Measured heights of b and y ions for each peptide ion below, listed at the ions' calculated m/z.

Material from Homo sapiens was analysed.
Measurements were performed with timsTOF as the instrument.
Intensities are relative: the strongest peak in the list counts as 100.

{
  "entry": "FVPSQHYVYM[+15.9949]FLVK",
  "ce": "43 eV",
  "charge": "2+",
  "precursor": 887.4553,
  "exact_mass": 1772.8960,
  "ms2": [[506.33, 100, "y4"], [653.37, 71, "y5"], [696.35, 73, "b6"], [816.43, 92, "y6"], [915.50, 62, "y7"], [1343.68, 34, "y10"], [1415.65, 63, "b11"]]
}

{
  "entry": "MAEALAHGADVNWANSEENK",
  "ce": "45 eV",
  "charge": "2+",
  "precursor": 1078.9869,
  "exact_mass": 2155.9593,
  "ms2": [[720.32, 100, "y6"], [724.34, 79, "b7"], [781.37, 45, "b8"], [852.40, 34, "b9"], [1091.48, 72, "y9"], [1190.54, 61, "y10"], [1437.66, 61, "b14"], [1551.70, 36, "b15"], [1641.73, 69, "y15"]]
}

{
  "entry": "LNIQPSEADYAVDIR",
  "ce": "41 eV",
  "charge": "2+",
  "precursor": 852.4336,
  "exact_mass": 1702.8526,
  "ms2": [[228.13, 34, "b2"], [288.20, 35, "y2"], [341.22, 33, "b3"], [403.23, 22, "y3"], [469.28, 81, "b4"], [502.30, 42, "y4"], [566.33, 15, "b5"], [573.34, 14, "y5"], [736.40, 17, "y6"], [782.40, 25, "b7"], [851.43, 21, "y7"], [853.44, 6, "b8"], [922.46, 9, "y8"], [968.47, 14, "b9"], [1051.51, 11, "y9"], [1138.54, 11, "y10"], [1202.57, 10, "b11"], [1235.59, 100, "y11"], [1301.64, 6, "b12"], [1363.65, 22, "y12"], [1529.75, 7, "b14"]]
}

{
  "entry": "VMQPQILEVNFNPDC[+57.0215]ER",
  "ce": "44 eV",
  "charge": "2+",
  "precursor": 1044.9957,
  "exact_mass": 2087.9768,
  "ms2": [[359.17, 46, "b3"], [584.29, 75, "b5"], [676.27, 100, "y5"], [697.37, 17, "b6"], [790.31, 25, "y6"], [810.45, 43, "b7"], [939.50, 54, "b8"], [1038.57, 54, "b9"], [1051.43, 38, "y8"], [1150.49, 46, "y9"], [1299.68, 29, "b11"], [1392.62, 30, "y11"], [1413.72, 18, "b12"], [1505.71, 55, "y12"]]
}

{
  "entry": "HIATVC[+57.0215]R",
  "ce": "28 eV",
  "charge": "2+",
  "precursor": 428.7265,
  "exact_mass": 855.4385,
  "ms2": [[322.19, 15, "b3"], [423.24, 10, "b4"], [434.22, 29, "y3"], [535.27, 100, "y4"], [682.33, 9, "b6"]]
}

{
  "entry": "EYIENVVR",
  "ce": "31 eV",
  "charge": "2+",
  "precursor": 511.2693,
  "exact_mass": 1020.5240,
  "ms2": [[274.19, 41, "y2"], [293.11, 40, "b2"], [487.30, 47, "y4"], [616.34, 100, "y5"], [729.43, 53, "y6"]]
}

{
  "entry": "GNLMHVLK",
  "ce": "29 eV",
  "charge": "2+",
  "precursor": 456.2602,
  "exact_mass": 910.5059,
  "ms2": [[359.27, 97, "y3"], [416.20, 51, "b4"], [496.32, 60, "y4"], [553.26, 51, "b5"], [627.36, 100, "y5"], [652.32, 92, "b6"], [740.45, 64, "y6"], [765.41, 42, "b7"], [854.49, 32, "y7"]]
}

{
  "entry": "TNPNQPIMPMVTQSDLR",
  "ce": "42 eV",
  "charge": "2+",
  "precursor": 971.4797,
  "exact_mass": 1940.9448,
  "ms2": [[427.19, 46, "b4"], [490.26, 60, "y4"], [555.25, 100, "b5"], [652.30, 52, "b6"], [765.39, 74, "b7"], [896.43, 36, "b8"], [993.48, 18, "b9"], [1046.53, 62, "y9"], [1177.57, 34, "y10"], [1223.59, 24, "b11"], [1387.71, 37, "y12"], [1629.81, 41, "y14"]]
}

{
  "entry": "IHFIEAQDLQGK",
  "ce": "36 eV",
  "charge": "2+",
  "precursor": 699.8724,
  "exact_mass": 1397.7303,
  "ms2": [[204.13, 60, "y2"], [251.15, 61, "b2"], [332.19, 29, "y3"], [398.22, 100, "b3"], [445.28, 36, "y4"], [511.30, 64, "b4"], [560.30, 56, "y5"], [640.35, 18, "b5"], [688.36, 28, "y6"], [711.38, 29, "b6"], [759.40, 69, "y7"], [839.44, 32, "b7"], [888.44, 54, "y8"], [954.47, 35, "b8"], [1001.53, 40, "y9"], [1067.55, 17, "b9"], [1148.59, 97, "y10"], [1195.61, 70, "b10"], [1252.63, 45, "b11"]]
}

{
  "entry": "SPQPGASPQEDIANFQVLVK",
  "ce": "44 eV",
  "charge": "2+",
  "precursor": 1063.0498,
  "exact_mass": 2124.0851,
  "ms2": [[538.26, 34, "b6"], [586.39, 45, "y5"], [625.29, 100, "b7"], [847.50, 39, "y7"], [918.54, 32, "y8"], [1500.81, 70, "y13"]]
}

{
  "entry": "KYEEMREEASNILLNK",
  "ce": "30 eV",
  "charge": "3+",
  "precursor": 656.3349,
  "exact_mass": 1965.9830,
  "ms2": [[261.16, 88, "y2"], [374.24, 61, "y3"], [487.32, 46, "y4"], [548.24, 41, "b8++"], [550.25, 95, "b4"], [583.76, 41, "b9++"], [627.28, 47, "b10++"], [681.29, 48, "b5"], [684.30, 60, "b11++"], [709.38, 50, "y12++"], [714.45, 34, "y6"], [740.84, 37, "b12++"], [773.90, 64, "y13++"], [797.38, 29, "b13++"], [838.42, 64, "y14++"], [853.92, 39, "b14++"], [872.52, 16, "y8"], [910.95, 60, "b15++"], [919.95, 100, "y15++"], [1001.56, 21, "y9"], [1480.67, 14, "b12"]]
}

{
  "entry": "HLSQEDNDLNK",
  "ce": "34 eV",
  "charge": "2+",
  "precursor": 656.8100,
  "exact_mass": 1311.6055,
  "ms2": [[251.15, 100, "b2"], [261.16, 52, "y2"], [595.28, 72, "b5"], [710.31, 32, "b6"], [824.35, 41, "b7"], [939.38, 39, "b8"], [1052.46, 40, "b9"], [1062.47, 72, "y9"], [1175.55, 33, "y10"]]
}